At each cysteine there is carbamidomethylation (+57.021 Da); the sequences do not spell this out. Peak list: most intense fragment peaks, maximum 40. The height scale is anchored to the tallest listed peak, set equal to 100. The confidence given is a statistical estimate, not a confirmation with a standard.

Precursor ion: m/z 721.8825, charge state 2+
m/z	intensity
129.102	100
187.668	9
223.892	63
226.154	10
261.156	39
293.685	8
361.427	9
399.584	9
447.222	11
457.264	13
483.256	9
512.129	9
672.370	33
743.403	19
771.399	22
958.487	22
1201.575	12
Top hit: KLNESQAPKADNK
Estimated confidence: confident
Modifications: none
Calculated mass: 1441.7525 Da
Precursor mass error: -1.4 ppm
Matched intensity: 65%
Bond coverage: 6 of 12
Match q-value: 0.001
Protein: Immunoglobulin G-binding protein A (spa, P38507)
Location: 203-215
Fragment matches:
y1-H2O: 129.102
y2: 261.156
y4: 447.222
y6: 672.370
y7: 743.403
b7: 771.399
y9: 958.487
y11: 1201.575

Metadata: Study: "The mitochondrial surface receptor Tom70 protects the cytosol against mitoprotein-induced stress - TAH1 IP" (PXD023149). The sample is from Saccharomyces cerevisiae. Recorded for this sample: material: cell lysate; extract: GFP-Trap immunoprecipitate. The protease used was trypsin. Instrument for these spectra: Q Exactive HF. The peak lists were processed by MaxQuant, which moves fragments of known charge to their 1+ m/z.